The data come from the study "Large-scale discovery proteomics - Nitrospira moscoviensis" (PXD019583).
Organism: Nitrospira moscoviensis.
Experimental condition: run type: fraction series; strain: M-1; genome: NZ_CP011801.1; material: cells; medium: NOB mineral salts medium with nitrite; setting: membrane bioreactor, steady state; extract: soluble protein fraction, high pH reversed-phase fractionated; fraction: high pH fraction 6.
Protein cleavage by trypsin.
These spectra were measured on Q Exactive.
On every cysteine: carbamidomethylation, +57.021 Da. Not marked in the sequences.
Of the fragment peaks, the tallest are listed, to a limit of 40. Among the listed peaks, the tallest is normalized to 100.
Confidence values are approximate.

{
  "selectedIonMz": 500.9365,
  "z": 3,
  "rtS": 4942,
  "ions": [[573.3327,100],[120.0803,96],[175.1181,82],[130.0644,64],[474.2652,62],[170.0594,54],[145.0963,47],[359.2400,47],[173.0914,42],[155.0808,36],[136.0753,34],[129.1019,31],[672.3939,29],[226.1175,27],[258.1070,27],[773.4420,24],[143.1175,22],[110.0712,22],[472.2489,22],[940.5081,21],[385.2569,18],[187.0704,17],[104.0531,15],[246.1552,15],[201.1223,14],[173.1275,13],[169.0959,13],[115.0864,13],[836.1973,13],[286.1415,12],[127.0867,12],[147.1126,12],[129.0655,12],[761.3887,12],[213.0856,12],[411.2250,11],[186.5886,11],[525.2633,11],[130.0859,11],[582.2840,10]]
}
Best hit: ATAADLGQTVVDALR
Posterior probability: 0.99
Bond coverage: 7 of 14
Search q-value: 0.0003
Organism: Nitrospira moscoviensis
Order not shown by the fragments: A1-T2, A3-Q8, A13-L14
Peaks accounted for:
145.0963  a2
155.0808  b2-H2O
173.0914  b2
173.1275  internal-TV-CO
175.1181  y1
187.0704  internal-AD
201.1223  internal-TV
226.1175  b3-H2O
258.1070  internal-AAD
359.2400  y3
474.2652  y4
525.2633  b6-H2O
573.3327  y5
582.2840  b7-H2O
672.3939  y6
773.4420  y7
940.5081  y9-H2O